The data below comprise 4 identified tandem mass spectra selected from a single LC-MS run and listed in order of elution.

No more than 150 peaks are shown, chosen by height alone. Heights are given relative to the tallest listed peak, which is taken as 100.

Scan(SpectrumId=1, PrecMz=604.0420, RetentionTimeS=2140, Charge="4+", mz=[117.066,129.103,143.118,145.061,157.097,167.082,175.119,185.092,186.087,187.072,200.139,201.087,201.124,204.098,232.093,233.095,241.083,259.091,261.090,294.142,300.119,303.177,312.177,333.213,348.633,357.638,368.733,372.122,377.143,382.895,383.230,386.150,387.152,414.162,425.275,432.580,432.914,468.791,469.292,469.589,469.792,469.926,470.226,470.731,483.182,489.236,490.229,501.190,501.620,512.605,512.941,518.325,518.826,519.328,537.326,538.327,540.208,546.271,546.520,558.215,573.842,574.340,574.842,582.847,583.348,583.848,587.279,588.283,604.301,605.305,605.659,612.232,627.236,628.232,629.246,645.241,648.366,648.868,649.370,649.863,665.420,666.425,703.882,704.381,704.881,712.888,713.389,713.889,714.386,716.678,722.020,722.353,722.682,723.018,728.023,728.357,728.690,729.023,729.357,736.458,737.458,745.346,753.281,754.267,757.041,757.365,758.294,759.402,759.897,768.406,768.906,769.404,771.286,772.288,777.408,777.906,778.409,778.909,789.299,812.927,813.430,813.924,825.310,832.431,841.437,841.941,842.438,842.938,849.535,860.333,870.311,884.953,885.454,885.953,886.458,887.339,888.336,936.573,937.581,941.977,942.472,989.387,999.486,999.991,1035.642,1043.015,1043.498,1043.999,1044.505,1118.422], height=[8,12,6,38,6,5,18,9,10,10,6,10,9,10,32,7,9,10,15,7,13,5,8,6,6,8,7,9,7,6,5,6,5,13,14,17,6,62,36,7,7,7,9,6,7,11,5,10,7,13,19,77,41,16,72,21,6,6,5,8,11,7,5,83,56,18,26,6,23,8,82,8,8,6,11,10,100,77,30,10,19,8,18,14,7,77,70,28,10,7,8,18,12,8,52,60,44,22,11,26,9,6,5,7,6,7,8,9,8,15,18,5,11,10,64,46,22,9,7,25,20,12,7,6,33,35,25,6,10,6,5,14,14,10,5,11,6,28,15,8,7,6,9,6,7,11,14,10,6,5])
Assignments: 648.366 y11²⁺, 582.847 y10²⁺, 712.888 y12²⁺, 518.325 y9²⁺, 648.868 y11²⁺ isotope, 537.326 y4, 713.389 y12²⁺ isotope, 777.408 y13²⁺, 468.791 y8²⁺, 728.357 y20³⁺ isotope, 583.348 y10²⁺ isotope, 728.023 y20³⁺, 777.906 y13²⁺ isotope, 728.690 y20³⁺ 2nd isotope, 518.826 y9²⁺ isotope, 145.061 b2, 469.292 y8²⁺ isotope, 841.941 y15²⁺ isotope, 841.437 y15²⁺, 232.093 b3, 649.370 y11²⁺ 2nd isotope, 713.889 y12²⁺ 2nd isotope, 936.573 y8, 736.458 y6, 842.438 y15²⁺ 2nd isotope, 812.927 y14²⁺, 729.023 y20³⁺ 3rd isotope, 778.409 y13²⁺ 2nd isotope, 538.327 y4 isotope, 813.430 y14²⁺ isotope, 665.420 y5, 175.119 y1, 583.848 y10²⁺ 2nd isotope, 768.906 y13-H2O²⁺ isotope, 703.882 y12-H2O²⁺, 432.580 y11³⁺, 519.328 y9²⁺ 2nd isotope, 937.581 y8 isotope, 768.406 y13-H2O²⁺, 261.090 EM internal, 704.381 y12-H2O²⁺ isotope, 425.275 y7²⁺, 885.454 y16²⁺ isotope, 884.953 y16²⁺, 414.162 PSDN internal, 300.119 PSD internal, 813.924 y14²⁺ 2nd isotope, 573.842 y10-H2O²⁺, 771.286 b9-H2O, 714.386 y12²⁺ 3rd isotope, 885.953 y16²⁺ 2nd isotope, 204.098 a3, 259.091 EE internal, 849.535 y7, 201.087 AE internal, 772.288 b9-H2O isotope, 737.458 y6 isotope, 999.486 y18²⁺, 185.092 SP internal, 241.083 EE-H2O internal, 778.909 y13²⁺ 3rd isotope, 201.124 SL internal, 312.177 y2, 558.215 PSDNSG internal, 941.977 y17²⁺, 627.236 b7-H2O, 117.066 a2, 666.425 y5 isotope, 368.733 y6²⁺, 704.881 y12-H2O²⁺ 2nd isotope, 789.299 b9, 233.095 EM-CO internal, 942.472 y17²⁺ isotope, 1035.642 y9, 469.792 y8²⁺ 2nd isotope, 574.340 y10-H2O²⁺ isotope, 999.991 y18²⁺ isotope, 432.914 y11³⁺ isotope, 842.938 y15²⁺ 3rd isotope, 546.271 y20⁴⁺, 157.097 SP-CO internal, 757.041 y21³⁺, 333.213 y5²⁺, 200.139 AK internal, 989.387 b11, 860.333 b10, 832.431 y15-H2O²⁺, 1118.422 b12, 167.082 SP-H2O internal, 769.404 y13-H2O²⁺ 2nd isotope, 387.152 SPSD internal, 574.842 y10-H2O²⁺ 2nd isotope, 886.458 y16²⁺ 3rd isotope, 546.520 y20⁴⁺ isotope
Assignment: SGSPSDNSGAEEMEVSLAKPKHR
How sure: near certain, 99%
Formula: C98H161N31O38S
Error: +2.0 ppm
From protein: RAC-alpha serine/threonine-protein kinase (AKT1, P31749)
Neutral mass: 2412.139 Da

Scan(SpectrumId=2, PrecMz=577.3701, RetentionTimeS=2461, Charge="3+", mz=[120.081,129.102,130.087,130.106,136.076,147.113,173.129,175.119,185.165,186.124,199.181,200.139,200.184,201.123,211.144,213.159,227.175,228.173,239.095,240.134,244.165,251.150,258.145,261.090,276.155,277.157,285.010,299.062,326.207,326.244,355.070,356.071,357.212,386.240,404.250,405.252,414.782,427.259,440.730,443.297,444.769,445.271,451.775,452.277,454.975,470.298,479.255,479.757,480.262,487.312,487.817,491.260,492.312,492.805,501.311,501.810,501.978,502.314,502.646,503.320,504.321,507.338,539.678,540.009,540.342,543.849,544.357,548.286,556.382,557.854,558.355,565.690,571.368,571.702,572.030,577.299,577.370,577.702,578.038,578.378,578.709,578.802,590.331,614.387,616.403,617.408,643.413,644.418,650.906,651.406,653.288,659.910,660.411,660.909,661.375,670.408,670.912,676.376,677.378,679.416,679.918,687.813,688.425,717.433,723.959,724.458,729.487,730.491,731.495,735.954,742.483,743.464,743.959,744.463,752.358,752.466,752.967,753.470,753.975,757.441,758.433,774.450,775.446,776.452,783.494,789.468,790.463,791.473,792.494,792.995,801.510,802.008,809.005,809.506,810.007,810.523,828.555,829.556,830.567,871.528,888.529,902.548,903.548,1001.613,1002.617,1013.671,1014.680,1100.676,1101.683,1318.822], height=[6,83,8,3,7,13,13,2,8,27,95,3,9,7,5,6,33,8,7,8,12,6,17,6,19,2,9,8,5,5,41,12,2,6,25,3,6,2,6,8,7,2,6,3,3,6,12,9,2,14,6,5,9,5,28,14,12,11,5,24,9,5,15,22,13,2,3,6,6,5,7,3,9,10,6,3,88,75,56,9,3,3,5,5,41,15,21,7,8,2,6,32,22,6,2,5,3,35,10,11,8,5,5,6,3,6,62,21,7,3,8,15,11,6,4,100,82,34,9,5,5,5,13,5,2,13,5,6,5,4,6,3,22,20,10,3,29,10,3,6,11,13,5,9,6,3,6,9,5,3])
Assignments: 752.466 y14²⁺, 199.181 a2, 577.370 prec³⁺, 129.102 y1-H2O, 752.967 y14²⁺ isotope, 577.702 prec³⁺ isotope, 729.487 y6, 578.038 prec³⁺ 2nd isotope, 616.403 y5, 753.470 y14²⁺ 2nd isotope, 227.175 b2, 659.910 y12²⁺, 828.555 y7, 501.311 b10²⁺, 186.124 GK internal, 404.250 y3, 503.320 y4, 809.005 y15²⁺, 540.009 y15³⁺ isotope, 660.411 y12²⁺ isotope, 730.491 y6 isotope, 809.506 y15²⁺ isotope, 276.155 y2, 258.145 y2-H2O, 539.678 y15³⁺, 617.408 y5 isotope, 743.464 y14-H2O²⁺, 501.810 b10²⁺ isotope, 902.548 b9, 147.113 y1, 540.342 y15³⁺ 2nd isotope, 501.978 y14³⁺, 502.314 y14³⁺ isotope, 829.556 y7 isotope, 571.702 prec-H2O³⁺ isotope, 810.007 y15²⁺ 2nd isotope, 571.368 prec-H2O³⁺, 504.321 y4 isotope, 200.184 a2 isotope, 1001.613 b10, 492.312 b10-H2O²⁺, 578.378 prec³⁺ 3rd isotope, 753.975 y14²⁺ 3rd isotope, 185.165 VI-CO internal, 650.906 y12-H2O²⁺, 228.173 KV internal, 130.087 y1-NH3, 731.495 y6 2nd isotope, 660.909 y12²⁺ 2nd isotope, 213.159 VI internal, 470.298 LVKE internal, 1002.617 b10 isotope, 414.782 y7²⁺, 120.081 imm. F, 717.433 b7, 451.775 b9²⁺, 386.240 y3-H2O, 614.387 b12²⁺, 326.244 VIL internal, 774.450 b8, 792.494 b15²⁺, 557.854 b11²⁺, 502.646 y14³⁺ 2nd isotope, 903.548 b9 isotope, 507.338 y9²⁺, 792.995 b15²⁺ isotope, 1013.671 y9, 405.252 y3 isotope, 452.277 b9²⁺ isotope, 130.106 y1-H2O isotope, 723.959 y13²⁺, 1318.822 y12, 651.406 y12-H2O²⁺ isotope, 357.212 VKE internal, 277.157 y2 isotope, 783.494 b15-H2O²⁺
Assignment: LLGKGTFGKVILVKEK
How sure: near certain, 99%
Formula: C82H144N20O20
Error: +1.1 ppm
From protein: RAC-alpha serine/threonine-protein kinase (AKT1, P31749)
Neutral mass: 1729.088 Da

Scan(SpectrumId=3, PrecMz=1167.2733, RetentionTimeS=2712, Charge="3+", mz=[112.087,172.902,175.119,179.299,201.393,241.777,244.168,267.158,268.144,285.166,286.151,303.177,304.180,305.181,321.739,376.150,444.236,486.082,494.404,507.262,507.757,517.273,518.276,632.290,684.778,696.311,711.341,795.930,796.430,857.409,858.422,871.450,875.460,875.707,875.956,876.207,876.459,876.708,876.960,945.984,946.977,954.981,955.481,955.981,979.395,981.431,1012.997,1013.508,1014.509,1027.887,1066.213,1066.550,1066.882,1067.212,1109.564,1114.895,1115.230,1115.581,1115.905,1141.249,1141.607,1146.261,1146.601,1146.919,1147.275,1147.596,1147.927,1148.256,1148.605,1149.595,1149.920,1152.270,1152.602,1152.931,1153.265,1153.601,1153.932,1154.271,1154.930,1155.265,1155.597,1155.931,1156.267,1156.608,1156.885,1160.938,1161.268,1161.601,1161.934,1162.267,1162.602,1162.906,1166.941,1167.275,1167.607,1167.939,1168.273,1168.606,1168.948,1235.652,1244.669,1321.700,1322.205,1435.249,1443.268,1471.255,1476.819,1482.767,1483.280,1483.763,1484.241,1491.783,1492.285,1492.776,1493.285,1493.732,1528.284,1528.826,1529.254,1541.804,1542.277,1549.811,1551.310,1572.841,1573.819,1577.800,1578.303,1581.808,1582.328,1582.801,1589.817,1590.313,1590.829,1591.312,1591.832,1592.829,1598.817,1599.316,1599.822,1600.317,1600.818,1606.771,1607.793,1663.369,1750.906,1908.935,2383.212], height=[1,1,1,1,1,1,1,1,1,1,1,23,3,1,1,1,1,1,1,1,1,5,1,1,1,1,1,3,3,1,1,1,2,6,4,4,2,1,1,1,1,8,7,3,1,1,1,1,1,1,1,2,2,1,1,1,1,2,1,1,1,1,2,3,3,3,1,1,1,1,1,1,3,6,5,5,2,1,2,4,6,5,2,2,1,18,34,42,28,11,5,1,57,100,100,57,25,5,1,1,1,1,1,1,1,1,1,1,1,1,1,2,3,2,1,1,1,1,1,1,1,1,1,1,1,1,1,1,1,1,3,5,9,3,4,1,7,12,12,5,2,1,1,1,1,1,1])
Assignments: 1167.275 prec³⁺ isotope, 1167.607 prec³⁺ 2nd isotope, 1166.941 prec³⁺, 1167.939 prec³⁺ 3rd isotope, 1161.601 prec-H2O³⁺ 2nd isotope, 1161.268 prec-H2O³⁺ isotope, 1161.934 prec-H2O³⁺ 3rd isotope, 303.177 y2, 1160.938 prec-H2O³⁺, 1599.822 b26²⁺ 2nd isotope, 1599.316 b26²⁺ isotope, 954.981 y16²⁺, 955.481 y16²⁺ isotope, 1598.817 b26²⁺, 1590.313 b26-H2O²⁺ isotope, 517.273 y4, 1600.317 b26²⁺ 3rd isotope, 875.956 y14²⁺, 1589.817 b26-H2O²⁺, 1492.285 b24²⁺ isotope, 955.981 y16²⁺ 2nd isotope, 304.180 y2 isotope, 796.430 b12²⁺ isotope, 795.930 b12²⁺, 876.459 y14²⁺ isotope, 1492.776 b24²⁺ 2nd isotope, 1491.783 b24²⁺, 1483.280 b24-H2O²⁺ isotope, 1493.285 b24²⁺ 3rd isotope, 175.119 y1, 1750.906 y14, 444.236 b3, 1482.767 b24-H2O²⁺, 518.276 y4 isotope, 286.151 y2-NH3, 1013.508 y8, 857.409 y7, 285.166 y2-H2O, 1572.841 b12-H2O, 1322.205 b21²⁺ isotope, 1573.819 b12-NH3, 945.984 y16-H2O²⁺, 1528.284 y25²⁺, 507.262 y8²⁺, 1908.935 y16, 1321.700 b21²⁺, 876.960 y14²⁺ 2nd isotope, 305.181 y2 2nd isotope, 1471.255 y24-NH3²⁺, 1014.509 y8 isotope, 112.087 imm. R-NH3
Assignment: TWRPRYFLLKNDGTFIGYKERPQDVDQR with an M+1 precursor
How sure: very likely, 90%
Formula: C159H240N46O44
From protein: RAC-alpha serine/threonine-protein kinase (AKT1, P31749)
Neutral mass: 3498.798 Da (M+1 peak)

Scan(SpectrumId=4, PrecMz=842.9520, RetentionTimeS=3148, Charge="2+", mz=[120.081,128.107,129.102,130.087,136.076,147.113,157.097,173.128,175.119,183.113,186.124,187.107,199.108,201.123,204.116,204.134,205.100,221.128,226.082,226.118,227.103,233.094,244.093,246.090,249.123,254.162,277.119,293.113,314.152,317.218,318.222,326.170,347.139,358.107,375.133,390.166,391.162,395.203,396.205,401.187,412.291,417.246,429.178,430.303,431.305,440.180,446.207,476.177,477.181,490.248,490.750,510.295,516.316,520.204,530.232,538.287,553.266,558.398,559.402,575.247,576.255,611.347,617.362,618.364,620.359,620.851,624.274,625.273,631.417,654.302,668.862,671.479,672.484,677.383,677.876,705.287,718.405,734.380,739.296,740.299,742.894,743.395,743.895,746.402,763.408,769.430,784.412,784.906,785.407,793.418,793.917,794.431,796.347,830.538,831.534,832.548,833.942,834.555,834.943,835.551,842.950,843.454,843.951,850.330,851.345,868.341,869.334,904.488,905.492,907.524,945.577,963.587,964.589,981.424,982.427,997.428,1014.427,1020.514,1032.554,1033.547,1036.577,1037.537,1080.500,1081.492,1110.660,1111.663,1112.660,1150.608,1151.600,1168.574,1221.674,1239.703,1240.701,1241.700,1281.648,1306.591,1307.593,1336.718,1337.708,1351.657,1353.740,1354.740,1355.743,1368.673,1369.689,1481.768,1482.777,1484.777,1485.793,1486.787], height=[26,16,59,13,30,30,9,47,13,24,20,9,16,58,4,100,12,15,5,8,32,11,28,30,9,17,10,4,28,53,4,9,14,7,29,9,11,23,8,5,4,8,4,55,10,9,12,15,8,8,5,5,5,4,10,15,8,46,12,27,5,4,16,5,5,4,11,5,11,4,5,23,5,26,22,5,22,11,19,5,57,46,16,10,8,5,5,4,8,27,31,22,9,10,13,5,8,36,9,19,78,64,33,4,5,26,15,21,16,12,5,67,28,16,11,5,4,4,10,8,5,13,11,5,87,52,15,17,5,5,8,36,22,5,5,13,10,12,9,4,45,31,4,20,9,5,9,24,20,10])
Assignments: 204.134 y2, 1110.660 y9, 842.950 prec²⁺, 963.587 y8, 843.454 prec²⁺ isotope, 129.102 y1-H2O, 201.123 b2, 742.894 y12²⁺, 430.303 y4, 317.218 y3, 1111.663 y9 isotope, 173.128 a2, 558.398 y5, 743.395 y12²⁺ isotope, 1353.740 y11, 1239.703 y10, 843.951 prec²⁺ 2nd isotope, 793.917 y13²⁺ isotope, 1354.740 y11 isotope, 246.090 MN internal, 136.076 imm. Y, 147.113 y1, 375.133 MNE internal, 314.152 b3-H2O, 964.589 y8 isotope, 244.093 NE internal, 793.418 y13²⁺, 575.247 b5, 120.081 imm. F, 183.113 b2-H2O, 1484.777 y12, 671.479 y6, 1240.701 y10 isotope, 186.124 y2-H2O, 1485.793 y12 isotope, 743.895 y12²⁺ 2nd isotope, 1112.660 y9 2nd isotope, 347.139 TMN internal, 130.087 y1-NH3, 205.100 TM-CO internal, 446.207 b4, 1336.718 y11-NH3, 559.402 y5 isotope, 233.094 TM internal, 391.162 NEF internal, 734.380 y12-NH3²⁺, 277.119 EF internal, 431.305 y4 isotope, 1486.787 y12 2nd isotope, 249.123 EF-CO internal, 187.107 y2-NH3, 440.180 FEY internal, 553.266 FEYL internal, 833.942 prec-H2O²⁺, 945.577 y8-H2O, 620.359 y10²⁺, 668.862 y11-NH3²⁺, 784.412 y13-H2O²⁺, 705.287 b6-NH3, 1241.700 y10 2nd isotope, 226.082 NE-H2O internal, 672.484 y6 isotope, 576.255 b5 isotope, 1481.768 b12, 429.178 b4-NH3, 1014.427 b8, 293.113 EY internal, 784.906 y13-H2O²⁺ isotope, 1355.743 y11 2nd isotope, 1351.657 b11-NH3, 520.204 NEFE internal, 412.291 y4-H2O, 318.222 y3 isotope, 611.347 y10-H2O²⁺
Assignment: VTMNEFEYLKLLGK
How sure: near certain, 99%
Formula: C78H125N17O22S
Error: -0.7 ppm
From protein: RAC-alpha serine/threonine-protein kinase (AKT1, P31749)
Neutral mass: 1683.889 Da

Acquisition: The sample originates from Homo sapiens. Proteolytic enzyme: trypsin. Fragmented by HCD.